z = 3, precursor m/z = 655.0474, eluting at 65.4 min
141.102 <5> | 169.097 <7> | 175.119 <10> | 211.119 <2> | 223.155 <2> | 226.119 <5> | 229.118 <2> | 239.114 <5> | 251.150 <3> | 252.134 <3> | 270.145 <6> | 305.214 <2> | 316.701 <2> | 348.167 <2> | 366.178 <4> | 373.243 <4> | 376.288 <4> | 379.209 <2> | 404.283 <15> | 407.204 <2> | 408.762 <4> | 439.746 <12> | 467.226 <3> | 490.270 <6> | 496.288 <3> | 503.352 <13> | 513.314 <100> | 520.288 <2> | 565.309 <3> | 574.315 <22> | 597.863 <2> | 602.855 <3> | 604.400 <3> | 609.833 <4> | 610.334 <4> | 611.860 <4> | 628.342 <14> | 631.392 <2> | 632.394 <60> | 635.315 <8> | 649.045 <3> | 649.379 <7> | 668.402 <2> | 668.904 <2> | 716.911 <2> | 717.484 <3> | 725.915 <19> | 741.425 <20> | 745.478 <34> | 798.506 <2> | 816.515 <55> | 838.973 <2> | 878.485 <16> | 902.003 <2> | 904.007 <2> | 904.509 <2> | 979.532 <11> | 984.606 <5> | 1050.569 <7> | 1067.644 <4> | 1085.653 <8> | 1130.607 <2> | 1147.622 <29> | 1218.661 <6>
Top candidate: (tmtpro)-VVEIAPATHLDPQLR
Posterior probability: 99%
PTMs: a TMTpro tag on the N-terminus; Share of listed intensity explained: 96%; Bonds covered: 12 of 14
Assigned peaks: 513.314 (y(4)), 632.394 (b(3)), 816.515 (b(5)), 745.478 (b(4)), 1147.622 (y(10)), 574.315 (y(10)^2), 741.425 (y(6)), 725.915 (b(11)^2), 878.485 (y(7)), 404.283 (b(1)), 628.342 (y(5)), 503.352 (b(2)), 439.746 (y(7)^2), 979.532 (y(8)), 175.119 (y(1)), 635.315 (int. PATHLD), 1085.653 (b(8)), 649.379 (parent-NH3^3), 1050.569 (y(9)), 169.097 (int. AP), 490.270 (y(8)^2), 270.145 (int. PAT), 1218.661 (y(11)), 984.606 (b(7)), 141.102 (int. AP-CO), 239.114 (int. TH), 226.119 (int. PQ), 611.860 (b(9)^2), 376.288 (a(1)), 1067.644 (b(8)-H2O), 610.334 (y(5)-H2O), 366.178 (int. HLD), 609.833 (y(11)^2), 252.134 (int. PAT-H2O), 602.855 (b(9)-H2O^2), 496.288 (y(4)-NH3), 649.045 (parent-H2O^3), 565.309 (y(10)-H2O^2), 717.484 (a(4)), 604.400 (a(3)), 251.150 (int. HL), 467.226 (int. THLD), 211.119 (int. TH-CO), 407.204 (int. PATH), 223.155 (int. HL-CO), 668.904 (b(10)^2 isotope), 668.402 (b(10)^2), 716.911 (b(11)-H2O^2), 305.214 (whole tag), 229.118 (int. VE), 520.288 (int. PATHL), 798.506 (b(5)-H2O)

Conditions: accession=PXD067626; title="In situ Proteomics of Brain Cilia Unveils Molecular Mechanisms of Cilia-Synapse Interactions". Species: Mus musculus. Experimental condition: extract: streptavidin-enriched biotinylated proteins; fraction: fraction 10. Digestion enzyme: trypsin. These are HCD spectra.